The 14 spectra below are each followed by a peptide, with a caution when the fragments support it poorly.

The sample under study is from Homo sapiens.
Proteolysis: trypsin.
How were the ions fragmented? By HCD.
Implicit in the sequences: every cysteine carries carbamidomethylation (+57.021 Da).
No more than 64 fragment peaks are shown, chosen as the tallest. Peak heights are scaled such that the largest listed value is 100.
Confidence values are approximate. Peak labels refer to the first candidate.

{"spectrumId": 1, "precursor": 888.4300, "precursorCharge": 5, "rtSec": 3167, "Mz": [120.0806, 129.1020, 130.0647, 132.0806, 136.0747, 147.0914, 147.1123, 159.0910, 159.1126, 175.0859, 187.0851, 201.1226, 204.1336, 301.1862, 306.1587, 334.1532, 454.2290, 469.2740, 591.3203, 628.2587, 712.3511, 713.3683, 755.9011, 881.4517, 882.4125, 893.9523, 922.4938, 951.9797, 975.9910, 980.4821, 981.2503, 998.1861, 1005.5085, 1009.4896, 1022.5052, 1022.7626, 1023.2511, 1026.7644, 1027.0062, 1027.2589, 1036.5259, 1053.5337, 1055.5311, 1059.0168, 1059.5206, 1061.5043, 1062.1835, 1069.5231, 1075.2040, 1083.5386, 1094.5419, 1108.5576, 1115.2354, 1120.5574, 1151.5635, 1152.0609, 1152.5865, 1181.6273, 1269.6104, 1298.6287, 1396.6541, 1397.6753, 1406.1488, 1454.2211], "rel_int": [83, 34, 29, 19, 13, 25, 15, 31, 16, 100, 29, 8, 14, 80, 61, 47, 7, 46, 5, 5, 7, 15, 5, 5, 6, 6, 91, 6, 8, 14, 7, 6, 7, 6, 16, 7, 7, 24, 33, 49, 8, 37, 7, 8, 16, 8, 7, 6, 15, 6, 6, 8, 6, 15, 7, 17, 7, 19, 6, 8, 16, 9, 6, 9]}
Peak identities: 147.11 -> y1; 204.13 -> y2; 301.19 -> y3; 469.27 -> y5; 712.35 -> y7; 922.49 -> y9; 1053.53 -> y10; 1181.63 -> y11; 591.32 -> y11^2; 755.90 -> y14^2; 1075.20 -> y29^3; 334.15 -> b2; 129.10 -> y1-18; 306.16 -> a2; 201.12 -> SL internal; 454.23 -> PINE internal; 120.08 -> F immonium; 136.07 -> Y immonium; 159.09 -> W immonium
Peptide: FWSVDDTQVHTEYSSLRSIVVAN(deam)YEESIKMPINEPAPGK (uncertain); FWSVDDTQ(deam)VHTEYSSLRSIVVANYEESIKMPINEPAPGK (outside chance); FWSVDDTQVHTEYSSLRSIVVANYEESIKMPINEPAPGK isolated at M+1 (outside chance)
Protein: 4-hydroxyphenylpyruvate dioxygenase (HPD, P32754)

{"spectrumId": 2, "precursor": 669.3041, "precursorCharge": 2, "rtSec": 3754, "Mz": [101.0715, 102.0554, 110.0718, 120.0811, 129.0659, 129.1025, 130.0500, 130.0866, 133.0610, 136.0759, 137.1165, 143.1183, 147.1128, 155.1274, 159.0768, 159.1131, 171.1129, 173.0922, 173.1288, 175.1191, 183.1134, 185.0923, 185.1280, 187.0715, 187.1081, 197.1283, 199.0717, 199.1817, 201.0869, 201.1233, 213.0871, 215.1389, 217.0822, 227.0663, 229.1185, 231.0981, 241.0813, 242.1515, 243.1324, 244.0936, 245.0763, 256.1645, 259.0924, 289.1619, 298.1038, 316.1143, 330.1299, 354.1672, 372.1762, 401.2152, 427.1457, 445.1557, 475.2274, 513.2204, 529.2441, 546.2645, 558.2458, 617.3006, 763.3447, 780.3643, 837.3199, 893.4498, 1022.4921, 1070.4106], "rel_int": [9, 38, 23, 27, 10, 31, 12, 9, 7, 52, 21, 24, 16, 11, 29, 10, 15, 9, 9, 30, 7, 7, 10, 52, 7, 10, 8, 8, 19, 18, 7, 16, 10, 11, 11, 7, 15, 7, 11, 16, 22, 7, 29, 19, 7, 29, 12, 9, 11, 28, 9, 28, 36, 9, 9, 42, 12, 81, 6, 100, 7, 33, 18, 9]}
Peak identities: 175.12 -> y1; 289.16 -> y2; 475.23 -> y4; 546.26 -> y5; 617.30 -> y6; 780.36 -> y7; 893.45 -> y8; 1022.49 -> y9; 187.07 -> b2; 316.11 -> b3; 445.16 -> b4; 558.25 -> b5; 763.34 -> y7-17; 298.10 -> b3-18; 427.15 -> b4-18; 159.08 -> a2; 101.07 -> AG-28 internal; 129.07 -> AG internal; 173.09 -> AQ(deam)-28 internal; 201.09 -> AQ(deam) internal; 215.14 -> EL-28 internal; 231.10 -> Q(deam)E-28 internal; 241.08 -> Q(deam)E-18 internal; 243.13 -> EL internal; 244.09 -> EN internal; 259.09 -> Q(deam)E internal; 330.13 -> AQ(deam)E internal; 354.17 -> Q(deam)EL-18 internal; 372.18 -> Q(deam)EL internal; 102.06 -> E immonium; 136.08 -> Y immonium
Peptide: DAQ(deam)ELYAAGENR (secure)
Monoisotopic mass: 1336.5895 Da
Backbone bonds with an ion: 9 of 11
Protein: Annexin A11 (ANXA11, P50995)

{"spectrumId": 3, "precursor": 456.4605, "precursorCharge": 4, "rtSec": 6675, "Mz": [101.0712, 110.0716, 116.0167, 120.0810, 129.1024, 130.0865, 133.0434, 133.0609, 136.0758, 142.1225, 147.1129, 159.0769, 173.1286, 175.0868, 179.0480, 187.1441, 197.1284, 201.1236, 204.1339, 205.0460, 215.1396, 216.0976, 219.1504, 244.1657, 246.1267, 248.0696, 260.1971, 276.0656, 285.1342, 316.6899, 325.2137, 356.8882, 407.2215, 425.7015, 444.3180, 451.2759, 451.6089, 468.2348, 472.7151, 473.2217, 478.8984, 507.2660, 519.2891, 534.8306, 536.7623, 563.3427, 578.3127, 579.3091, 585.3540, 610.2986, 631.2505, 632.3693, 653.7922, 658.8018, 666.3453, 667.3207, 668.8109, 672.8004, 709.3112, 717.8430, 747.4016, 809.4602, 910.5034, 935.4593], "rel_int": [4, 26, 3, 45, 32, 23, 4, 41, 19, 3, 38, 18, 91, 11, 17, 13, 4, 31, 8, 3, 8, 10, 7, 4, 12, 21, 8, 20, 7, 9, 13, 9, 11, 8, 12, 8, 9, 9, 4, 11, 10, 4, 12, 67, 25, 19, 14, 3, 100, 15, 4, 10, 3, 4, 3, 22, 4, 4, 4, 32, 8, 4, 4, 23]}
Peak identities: 147.11 -> y1; 519.29 -> y4; 632.37 -> y5; 316.69 -> y5^2; 747.40 -> y6; 935.46 -> y8; 468.23 -> y8^2; 536.76 -> y9^2; 610.30 -> y10^2; 667.32 -> y11^2; 717.84 -> y12^2; 478.90 -> y12^3; 276.07 -> b2; 129.10 -> y1-18; 130.09 -> y1-17; 658.80 -> y11-17^2; 248.07 -> a2; 110.07 -> H immonium; 120.08 -> F immonium; 133.04 -> C(cam) immonium
Peptide: N(deam)CLTNFHGMDLTRDK (secure)
Monoisotopic mass: 1821.8138 Da
Backbone bonds with an ion: 10 of 14
Protein: Small ribosomal subunit protein eS1 (RPS3A, P61247)

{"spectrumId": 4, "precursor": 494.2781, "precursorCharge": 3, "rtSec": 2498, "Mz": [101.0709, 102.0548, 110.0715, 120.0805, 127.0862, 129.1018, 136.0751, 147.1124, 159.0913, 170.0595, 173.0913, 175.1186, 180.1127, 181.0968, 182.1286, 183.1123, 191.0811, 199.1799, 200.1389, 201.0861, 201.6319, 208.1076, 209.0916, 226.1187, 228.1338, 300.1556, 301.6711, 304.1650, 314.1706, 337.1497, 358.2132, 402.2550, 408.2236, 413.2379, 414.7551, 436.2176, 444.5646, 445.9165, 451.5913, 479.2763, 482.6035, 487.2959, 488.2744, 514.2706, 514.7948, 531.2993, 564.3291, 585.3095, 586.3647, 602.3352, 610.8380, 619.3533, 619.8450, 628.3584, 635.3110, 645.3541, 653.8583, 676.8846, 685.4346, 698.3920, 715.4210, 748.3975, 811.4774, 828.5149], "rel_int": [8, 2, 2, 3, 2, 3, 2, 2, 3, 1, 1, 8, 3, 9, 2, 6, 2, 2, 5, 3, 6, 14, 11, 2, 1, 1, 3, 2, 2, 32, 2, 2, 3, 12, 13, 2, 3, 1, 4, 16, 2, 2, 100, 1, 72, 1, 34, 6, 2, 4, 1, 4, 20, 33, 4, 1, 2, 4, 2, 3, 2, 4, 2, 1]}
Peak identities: 175.12 -> y1; 402.26 -> y3; 201.63 -> y3^2; 531.30 -> y4; 602.34 -> y5; 301.67 -> y5^2; 715.42 -> y6; 358.21 -> y6^2; 414.76 -> y7^2; 479.28 -> y8^2; 514.79 -> y9^2; 564.33 -> y10^2; 628.36 -> y11^2; 676.88 -> y12^2; 451.59 -> y12^3; 226.12 -> b2; 653.86 -> b12^2; 514.27 -> y4-17; 585.31 -> y5-17; 698.39 -> y6-17; 811.48 -> y7-17; 619.35 -> y11-18^2; 619.85 -> y11-17^2; 208.11 -> b2-18; 209.09 -> b2-17; 337.15 -> b3-17; 436.22 -> b4-17; 635.31 -> b6-18; 748.40 -> b7-18; 101.07 -> a1; 488.27 -> parent-18^3; 173.09 -> AE-28 internal; 200.14 -> QV-28 internal; 201.09 -> AE internal; 228.13 -> QV internal; 300.16 -> VAE internal; 314.17 -> AEL internal; 413.24 -> VAEL internal; 102.05 -> E immonium
Peptide: QPQVAELLAEARR (secure)
Monoisotopic mass: 1479.8158 Da
Backbone bonds with an ion: 11 of 12
Protein: Galactokinase (GALK1, P51570)

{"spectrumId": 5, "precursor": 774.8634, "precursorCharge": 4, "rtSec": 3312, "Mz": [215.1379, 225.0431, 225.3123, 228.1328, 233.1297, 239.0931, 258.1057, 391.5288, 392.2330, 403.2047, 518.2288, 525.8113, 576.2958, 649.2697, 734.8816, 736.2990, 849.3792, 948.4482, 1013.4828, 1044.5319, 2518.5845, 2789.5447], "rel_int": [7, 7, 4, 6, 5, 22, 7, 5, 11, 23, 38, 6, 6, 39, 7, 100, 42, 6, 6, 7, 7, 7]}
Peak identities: 403.20 -> y3; 518.23 -> y4; 649.27 -> y5; 736.30 -> y6; 849.38 -> y7; 948.45 -> y8
Peptide: (ac)-TLYDAELSQMQSHISDTSVVLSMDNNR (outside chance); CLYEGETAQIQSHISDTSIILSMDNNR isolated at M+1 (outside chance)
More than one sequence is compatible with the scan.

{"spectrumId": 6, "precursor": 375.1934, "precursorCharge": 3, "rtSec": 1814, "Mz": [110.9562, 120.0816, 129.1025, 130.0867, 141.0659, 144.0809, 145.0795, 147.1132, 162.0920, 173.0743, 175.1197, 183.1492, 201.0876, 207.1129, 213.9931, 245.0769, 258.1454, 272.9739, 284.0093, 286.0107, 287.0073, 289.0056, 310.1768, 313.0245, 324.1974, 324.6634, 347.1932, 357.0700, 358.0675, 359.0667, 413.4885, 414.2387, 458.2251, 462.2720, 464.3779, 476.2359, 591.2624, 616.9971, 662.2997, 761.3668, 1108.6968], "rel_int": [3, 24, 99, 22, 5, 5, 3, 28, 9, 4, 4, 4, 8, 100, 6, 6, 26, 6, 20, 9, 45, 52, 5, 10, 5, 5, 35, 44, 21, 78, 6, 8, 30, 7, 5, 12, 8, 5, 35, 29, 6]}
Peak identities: 147.11 -> y1; 347.19 -> y3; 476.24 -> y4; 591.26 -> y5; 662.30 -> y6; 761.37 -> y7; 462.27 -> b4; 129.10 -> y1-18; 130.09 -> y1-17; 258.15 -> y2-18; 458.23 -> y4-18; 207.11 -> a2; 201.09 -> EA internal; 245.08 -> DE internal; 414.24 -> KVAD internal; 120.08 -> F immonium
Peptide: SFKVADEAEK (secure)
Monoisotopic mass: 1122.5557 Da
Backbone bonds with an ion: 6 of 9

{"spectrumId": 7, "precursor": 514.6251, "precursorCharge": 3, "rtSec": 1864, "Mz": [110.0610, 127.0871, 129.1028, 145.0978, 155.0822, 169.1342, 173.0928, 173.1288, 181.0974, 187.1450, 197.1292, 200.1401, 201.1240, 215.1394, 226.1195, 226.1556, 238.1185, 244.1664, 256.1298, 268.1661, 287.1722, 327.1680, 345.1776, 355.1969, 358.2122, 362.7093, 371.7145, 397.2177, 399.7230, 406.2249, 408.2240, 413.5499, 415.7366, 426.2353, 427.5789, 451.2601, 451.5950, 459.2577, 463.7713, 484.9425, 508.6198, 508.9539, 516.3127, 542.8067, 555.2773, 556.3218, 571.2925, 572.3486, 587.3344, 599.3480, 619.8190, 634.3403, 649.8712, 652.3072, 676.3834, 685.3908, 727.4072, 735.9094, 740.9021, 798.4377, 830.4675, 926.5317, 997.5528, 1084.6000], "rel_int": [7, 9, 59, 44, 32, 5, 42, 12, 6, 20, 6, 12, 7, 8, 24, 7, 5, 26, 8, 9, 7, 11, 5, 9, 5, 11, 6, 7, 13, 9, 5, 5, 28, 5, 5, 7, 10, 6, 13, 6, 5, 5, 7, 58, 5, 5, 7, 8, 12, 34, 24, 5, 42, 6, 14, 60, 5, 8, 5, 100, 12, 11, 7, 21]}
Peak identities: 244.17 -> y2; 358.21 -> y3; 459.26 -> y4; 798.44 -> y7; 399.72 -> y7^2; 926.53 -> y8; 463.77 -> y8^2; 1084.60 -> y10; 542.81 -> y10^2; 599.35 -> y11^2; 649.87 -> y12^2; 685.39 -> y13^2; 735.91 -> y14^2; 173.09 -> b2; 345.18 -> b4; 129.10 -> y1-18; 226.16 -> y2-18; 676.38 -> y13-18^2; 155.08 -> b2-18; 226.12 -> b3-18; 327.17 -> b4-18; 727.41 -> b8-17; 145.10 -> a2; 508.62 -> parent-18^3; 508.95 -> parent-17^3; 173.13 -> IS-28 internal; 187.15 -> TI-28 internal; 197.13 -> TI-18 internal; 200.14 -> AK internal; 201.12 -> IS internal; 215.14 -> TI internal; 287.17 -> SAK internal; 355.20 -> KPQ(deam) internal; 426.24 -> AKPQ(deam) internal; 555.28 -> PQ(deam)ITN internal
Peptide: ATATISAKPQ(deam)ITNPK (secure)
Monoisotopic mass: 1540.8461 Da
Backbone bonds with an ion: 10 of 14
Protein: WW domain-binding protein 11 (WBP11, Q9Y2W2)

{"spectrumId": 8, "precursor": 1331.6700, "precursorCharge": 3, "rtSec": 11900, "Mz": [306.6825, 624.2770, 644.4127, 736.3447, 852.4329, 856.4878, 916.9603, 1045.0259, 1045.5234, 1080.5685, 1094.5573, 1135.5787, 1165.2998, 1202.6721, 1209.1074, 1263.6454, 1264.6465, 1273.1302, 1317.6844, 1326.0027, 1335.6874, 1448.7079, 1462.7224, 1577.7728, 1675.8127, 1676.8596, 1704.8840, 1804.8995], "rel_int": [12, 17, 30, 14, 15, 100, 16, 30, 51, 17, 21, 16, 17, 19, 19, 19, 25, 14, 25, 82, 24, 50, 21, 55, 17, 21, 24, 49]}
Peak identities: 644.41 -> y6; 856.49 -> y8; 1202.67 -> y11; 1317.68 -> y12; 1448.71 -> y13; 1577.77 -> y14; 1676.86 -> y15; 1804.90 -> y16; 1209.11 -> y21^2; 1135.58 -> b9; 1263.65 -> b10; 1462.72 -> b12; 852.43 -> b14^2; 916.96 -> b15^2; 1045.03 -> b17^2; 1094.56 -> b18^2; 1045.52 -> b17^2+i; 1264.65 -> b10+i
Peptide: VHEEEIRELQAQLQEQQVQVEMDMSKPDLTAALR isolated at M+1 (probable)
Monoisotopic mass: 3990.9779 Da
Backbone bonds with an ion: 15 of 33
Protein: Desmin (DES, P17661)

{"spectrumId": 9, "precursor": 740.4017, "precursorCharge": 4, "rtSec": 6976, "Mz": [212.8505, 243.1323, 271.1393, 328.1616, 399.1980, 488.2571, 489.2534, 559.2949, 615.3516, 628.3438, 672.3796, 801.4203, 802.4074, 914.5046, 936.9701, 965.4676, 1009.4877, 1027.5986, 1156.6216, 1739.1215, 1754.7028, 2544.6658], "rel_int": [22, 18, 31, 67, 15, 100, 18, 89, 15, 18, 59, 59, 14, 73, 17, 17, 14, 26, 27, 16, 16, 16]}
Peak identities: 488.26 -> y5; 559.29 -> y6; 672.38 -> y7; 801.42 -> y8; 914.50 -> y9; 1156.62 -> y11; 271.14 -> b3; 328.16 -> b4; 399.20 -> b5; 243.13 -> LE internal; 615.35 -> PVYLAA internal
Peptide: (carb)-VGAGAPVYLAAVLEYLTAEILELAGNAAR (probable)
Monoisotopic mass: 2957.5862 Da
Backbone bonds with an ion: 9 of 28

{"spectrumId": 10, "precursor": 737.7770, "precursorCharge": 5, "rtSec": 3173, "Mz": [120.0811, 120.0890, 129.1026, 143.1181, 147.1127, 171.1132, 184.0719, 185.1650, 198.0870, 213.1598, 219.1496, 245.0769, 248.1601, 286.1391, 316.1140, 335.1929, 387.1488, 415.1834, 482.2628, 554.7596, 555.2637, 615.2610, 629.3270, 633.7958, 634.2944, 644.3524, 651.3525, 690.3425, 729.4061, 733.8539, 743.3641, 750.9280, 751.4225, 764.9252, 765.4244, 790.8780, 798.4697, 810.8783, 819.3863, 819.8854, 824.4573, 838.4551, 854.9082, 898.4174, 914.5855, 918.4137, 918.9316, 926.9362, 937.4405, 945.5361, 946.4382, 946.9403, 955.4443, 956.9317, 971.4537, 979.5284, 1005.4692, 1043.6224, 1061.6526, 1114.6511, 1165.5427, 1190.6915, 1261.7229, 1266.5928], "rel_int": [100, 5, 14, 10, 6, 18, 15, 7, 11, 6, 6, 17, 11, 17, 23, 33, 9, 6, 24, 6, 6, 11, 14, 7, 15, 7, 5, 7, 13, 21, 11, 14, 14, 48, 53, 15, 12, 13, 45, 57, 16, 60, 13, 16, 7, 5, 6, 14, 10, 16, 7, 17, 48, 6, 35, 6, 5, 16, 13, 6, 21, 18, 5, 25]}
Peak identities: 147.11 -> y1; 248.16 -> y2; 335.19 -> y3; 482.26 -> y4; 629.33 -> y5; 743.36 -> y6; 971.45 -> y8; 554.76 -> y9^2; 1165.54 -> y10; 1266.59 -> y11; 633.80 -> y11^2; 690.34 -> y12^2; 733.85 -> y13^2; 790.88 -> y14^2; 819.39 -> y15^2; 854.91 -> y16^2; 898.42 -> y17^2; 926.94 -> y18^2; 955.44 -> y19^2; 171.11 -> b2; 286.14 -> b3; 415.18 -> b4; 615.26 -> b6; 765.42 -> b14^2; 129.10 -> y1-18; 810.88 -> y15-17^2; 918.41 -> y18-17^2; 946.44 -> y19-18^2; 946.94 -> y19-17^2; 143.12 -> a2; 185.17 -> LV-28 internal; 213.16 -> LV internal; 245.08 -> DE internal; 316.11 -> ADE internal; 387.15 -> ADEA internal; 120.08 -> F immonium; 555.26 -> y9^2+i; 819.89 -> y15^2+i
Peptide: VADEAEK(ac)YKLVLGAFVGGSAGNSLTGHNNNFFSTK (favoured); VADEAEKYK(ac)LVLGAFVGGSAGNSLTGHNNNFFSTK (outside chance)
Too few site-determining ions to place the modification firmly.
Protein: Ficolin-1 (FCN1, O00602)

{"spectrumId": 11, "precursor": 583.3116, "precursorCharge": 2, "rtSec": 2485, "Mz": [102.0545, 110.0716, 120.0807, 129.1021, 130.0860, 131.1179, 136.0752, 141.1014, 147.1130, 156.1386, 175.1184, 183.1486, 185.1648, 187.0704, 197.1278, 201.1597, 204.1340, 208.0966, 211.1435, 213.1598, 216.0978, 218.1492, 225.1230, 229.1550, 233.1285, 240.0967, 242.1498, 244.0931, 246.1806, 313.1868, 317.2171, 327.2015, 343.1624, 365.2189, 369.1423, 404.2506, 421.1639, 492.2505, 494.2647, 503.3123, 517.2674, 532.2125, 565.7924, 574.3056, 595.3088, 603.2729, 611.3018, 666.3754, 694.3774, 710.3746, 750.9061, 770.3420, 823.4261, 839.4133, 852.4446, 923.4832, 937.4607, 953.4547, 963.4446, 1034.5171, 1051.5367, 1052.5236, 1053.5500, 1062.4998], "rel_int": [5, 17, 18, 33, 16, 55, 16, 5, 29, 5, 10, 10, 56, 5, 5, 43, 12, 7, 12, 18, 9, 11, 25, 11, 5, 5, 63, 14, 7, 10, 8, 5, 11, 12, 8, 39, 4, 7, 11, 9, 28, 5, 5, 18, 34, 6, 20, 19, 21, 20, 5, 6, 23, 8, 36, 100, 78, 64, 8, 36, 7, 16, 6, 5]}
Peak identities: 147.11 -> y1; 204.13 -> y2; 317.22 -> y3; 404.25 -> y4; 503.31 -> y5; 666.38 -> y6; 852.44 -> y8; 923.48 -> y9; 1051.54 -> y10; 242.15 -> b2; 313.19 -> b3; 129.10 -> y1-18; 130.09 -> y1-17; 1034.52 -> y10-17; 517.27 -> y10-18^2; 225.12 -> b2-17; 574.31 -> parent-17^2; 102.05 -> E immonium; 136.08 -> Y immonium
Peptide: LQAGEYVSLGK isolated at M+1 (probable)
Monoisotopic mass: 1163.6186 Da
Backbone bonds with an ion: 9 of 10

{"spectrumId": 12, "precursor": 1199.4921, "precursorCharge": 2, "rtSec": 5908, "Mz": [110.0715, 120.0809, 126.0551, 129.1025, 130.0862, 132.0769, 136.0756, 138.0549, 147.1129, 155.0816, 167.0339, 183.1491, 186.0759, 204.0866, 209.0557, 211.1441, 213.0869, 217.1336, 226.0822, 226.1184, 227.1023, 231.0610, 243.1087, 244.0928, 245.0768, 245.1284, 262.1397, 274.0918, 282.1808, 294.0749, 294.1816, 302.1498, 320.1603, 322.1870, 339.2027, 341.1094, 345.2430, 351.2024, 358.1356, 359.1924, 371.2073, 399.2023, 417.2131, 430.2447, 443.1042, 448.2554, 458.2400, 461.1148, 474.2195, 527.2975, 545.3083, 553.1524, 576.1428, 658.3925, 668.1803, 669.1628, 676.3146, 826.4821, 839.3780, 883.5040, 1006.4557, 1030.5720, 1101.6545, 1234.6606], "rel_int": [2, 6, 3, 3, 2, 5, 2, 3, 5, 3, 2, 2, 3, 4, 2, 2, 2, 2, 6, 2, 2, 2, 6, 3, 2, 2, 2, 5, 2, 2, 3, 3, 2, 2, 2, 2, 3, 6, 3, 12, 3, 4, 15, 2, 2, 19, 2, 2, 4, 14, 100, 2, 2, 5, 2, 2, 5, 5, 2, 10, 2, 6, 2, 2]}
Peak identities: 147.11 -> y1; 294.18 -> y2; 351.20 -> y3; 448.26 -> y4; 545.31 -> y5; 658.39 -> y6; 826.48 -> y8; 883.50 -> y9; 1030.57 -> y10; 1234.66 -> y12; 243.11 -> b2; 358.14 -> b3; 129.10 -> y1-18; 130.09 -> y1-17; 430.24 -> y4-18; 839.38 -> y16-17^2; 226.08 -> b2-17; 341.11 -> b3-17; 155.08 -> GP internal; 183.15 -> LP-28 internal; 211.14 -> LP internal; 226.12 -> GPA internal; 231.06 -> DD internal; 244.09 -> QD internal; 282.18 -> PAL internal; 302.15 -> FGP internal; 339.20 -> GPAL internal; 399.20 -> PPGF internal; 461.11 -> DDDD internal; 120.08 -> F immonium
Peptide: NQDDDDDDDDGFFGPALPPGFK isolated at M+1 (probable)
Monoisotopic mass: 2395.9717 Da
Backbone bonds with an ion: 12 of 21
Protein: GPALPP motifs-containing protein 1 (GPALPP1, Q8IXQ4)

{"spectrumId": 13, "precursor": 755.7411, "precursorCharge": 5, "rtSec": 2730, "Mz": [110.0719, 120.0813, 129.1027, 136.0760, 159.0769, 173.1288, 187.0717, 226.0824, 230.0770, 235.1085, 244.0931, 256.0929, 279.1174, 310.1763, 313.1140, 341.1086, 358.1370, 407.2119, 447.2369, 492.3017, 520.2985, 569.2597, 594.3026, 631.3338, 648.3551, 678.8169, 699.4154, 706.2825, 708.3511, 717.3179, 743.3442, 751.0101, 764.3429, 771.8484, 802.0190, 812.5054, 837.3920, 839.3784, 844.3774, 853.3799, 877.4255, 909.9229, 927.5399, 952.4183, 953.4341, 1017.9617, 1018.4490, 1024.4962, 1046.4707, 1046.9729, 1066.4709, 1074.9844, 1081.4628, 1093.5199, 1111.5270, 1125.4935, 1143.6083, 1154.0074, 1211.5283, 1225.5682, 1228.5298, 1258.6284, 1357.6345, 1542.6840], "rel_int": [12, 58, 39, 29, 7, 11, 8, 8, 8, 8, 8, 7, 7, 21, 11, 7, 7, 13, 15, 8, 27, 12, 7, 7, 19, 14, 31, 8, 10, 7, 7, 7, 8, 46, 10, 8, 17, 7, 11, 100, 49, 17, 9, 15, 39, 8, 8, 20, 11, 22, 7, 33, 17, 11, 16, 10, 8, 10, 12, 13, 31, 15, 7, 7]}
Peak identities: 310.18 -> y2; 447.24 -> y3; 594.30 -> y4; 708.35 -> y5; 837.39 -> y6; 952.42 -> y7; 1081.46 -> y8; 1228.53 -> y9; 678.82 -> y10^2; 743.34 -> y11^2; 1542.68 -> y12; 771.85 -> y12^2; 853.38 -> y13^2; 569.26 -> y13^3; 909.92 -> y14^2; 953.43 -> y15^2; 1017.96 -> y16^2; 1046.47 -> y17^2; 1074.98 -> y18^2; 1125.49 -> y19^2; 1154.01 -> y20^2; 1211.53 -> y21^2; 407.21 -> b3; 520.30 -> b4; 648.36 -> b5; 877.43 -> b8; 1024.50 -> b9; 1111.53 -> b10; 1225.57 -> b11; 129.10 -> y1-18; 844.38 -> y13-18^2; 1066.47 -> y18-17^2; 631.33 -> b5-17; 1093.52 -> b10-18; 492.30 -> a4; 159.08 -> GT internal; 187.07 -> GE internal; 230.08 -> GGD internal; 235.11 -> FS internal; 244.09 -> QN(deam) internal; 279.12 -> FM internal; 358.14 -> NQN(deam) internal; 110.07 -> H immonium; 120.08 -> F immonium; 136.08 -> Y immonium; 1046.97 -> y17^2+i
Peptide: KFMIQGGDFSNQN(deam)GTGGESIYGEKFEDENFHYK (secure)
Monoisotopic mass: 3773.6580 Da
Backbone bonds with an ion: 27 of 32
Protein: Peptidyl-prolyl cis-trans isomerase D (PPID, Q08752)

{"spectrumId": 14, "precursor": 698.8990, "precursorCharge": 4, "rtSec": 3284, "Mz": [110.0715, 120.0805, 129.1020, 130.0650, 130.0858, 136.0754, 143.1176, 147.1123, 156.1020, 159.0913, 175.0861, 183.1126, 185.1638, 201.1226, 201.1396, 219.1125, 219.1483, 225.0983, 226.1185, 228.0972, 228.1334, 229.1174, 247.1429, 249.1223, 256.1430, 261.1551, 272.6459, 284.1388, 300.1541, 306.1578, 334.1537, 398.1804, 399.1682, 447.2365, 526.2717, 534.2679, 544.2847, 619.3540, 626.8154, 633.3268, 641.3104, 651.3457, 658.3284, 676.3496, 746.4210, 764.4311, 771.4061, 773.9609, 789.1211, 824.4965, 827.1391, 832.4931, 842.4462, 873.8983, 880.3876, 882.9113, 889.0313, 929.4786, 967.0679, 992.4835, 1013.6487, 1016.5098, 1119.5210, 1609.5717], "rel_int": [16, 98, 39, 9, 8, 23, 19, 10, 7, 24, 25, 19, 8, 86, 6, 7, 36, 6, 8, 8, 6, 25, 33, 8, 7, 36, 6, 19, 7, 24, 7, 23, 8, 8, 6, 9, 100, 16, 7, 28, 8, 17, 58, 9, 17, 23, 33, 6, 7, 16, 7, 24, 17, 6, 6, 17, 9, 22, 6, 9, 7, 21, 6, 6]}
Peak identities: 147.11 -> y1; 261.16 -> y2; 447.24 -> y3; 544.28 -> y4; 272.65 -> y4^2; 658.33 -> y5; 771.41 -> y6; 842.45 -> y7; 929.48 -> y8; 1016.51 -> y9; 229.12 -> b2; 651.35 -> b6; 764.43 -> b7; 832.49 -> b15^2; 889.03 -> b16^2; 129.10 -> y1-18; 130.09 -> y1-17; 526.27 -> y4-18; 534.27 -> b5-18; 633.33 -> b6-18; 746.42 -> b7-18; 773.96 -> b14-18^2; 967.07 -> b18-18^2; 201.12 -> a2; 219.15 -> VF-28 internal; 225.10 -> SH internal; 228.13 -> LN internal; 247.14 -> VF internal; 256.14 -> PW-28 internal; 284.14 -> PW internal; 398.18 -> NPW internal; 110.07 -> H immonium; 120.08 -> F immonium; 159.09 -> W immonium
Peptide: EVVSHVIKQGKIVFVLSSALNPWNK (secure)
Monoisotopic mass: 2791.5749 Da
Backbone bonds with an ion: 13 of 24
Protein: 4-hydroxyphenylpyruvate dioxygenase (HPD, P32754)